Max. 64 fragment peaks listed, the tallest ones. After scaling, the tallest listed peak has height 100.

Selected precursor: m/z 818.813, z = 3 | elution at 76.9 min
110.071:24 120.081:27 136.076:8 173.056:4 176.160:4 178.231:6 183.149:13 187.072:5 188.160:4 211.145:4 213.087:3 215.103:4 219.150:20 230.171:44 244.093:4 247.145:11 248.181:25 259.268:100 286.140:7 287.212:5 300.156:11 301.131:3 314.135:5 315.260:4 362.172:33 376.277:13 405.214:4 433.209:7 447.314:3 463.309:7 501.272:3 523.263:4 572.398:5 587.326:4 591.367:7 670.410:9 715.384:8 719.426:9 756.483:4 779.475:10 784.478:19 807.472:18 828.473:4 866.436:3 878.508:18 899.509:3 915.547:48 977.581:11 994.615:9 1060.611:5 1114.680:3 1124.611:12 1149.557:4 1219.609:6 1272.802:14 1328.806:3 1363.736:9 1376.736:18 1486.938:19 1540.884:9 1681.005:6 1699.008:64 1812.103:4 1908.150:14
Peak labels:
F immonium 120.081
a(2) 219.150
intact tag 230.171
b(2) 247.145
internal VDA 286.140
internal DAL 300.156
internal PDT 314.135
b(3) 362.172
y(1) 376.277
a(4) 405.214
b(4) 433.209
y(2) 463.309
internal TLK(+229.16) 572.398
y(3) 591.367
y(4) 719.426
internal PDTLK(+229.16) 784.478
y(6) 915.547
y(7) 1272.802
y(9) 1486.938
y(11)-18 1681.005
y(11) 1699.008
y(12) 1812.103
Potential peptides:
1. FVDALPIPDTLK(+229.16)PVQQSK(+229.16) (0.99)
PTMs: a TMT 6/10/11-plex tag on K12 and a TMT 6/10/11-plex tag on K18; Elemental formula: C108[13C]8H190N24[15N]2O31; Backbone bonds with an ion: 12 of 17; Protein match: Laccase (cotA, P07788); Position in protein: 6-23; Stretches of unproven order: F1-V2, L5-P6, P8-D9, T10-L11, P13-V14

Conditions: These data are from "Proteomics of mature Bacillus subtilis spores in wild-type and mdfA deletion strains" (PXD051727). The sample was prepared from Bacillus subtilis PY79. The sample: strain: PY79; material: mature spores; extract: high pH reversed-phase peptide fraction; fraction: 5. Digest: trypsin. Analysis was carried out on Orbitrap Fusion.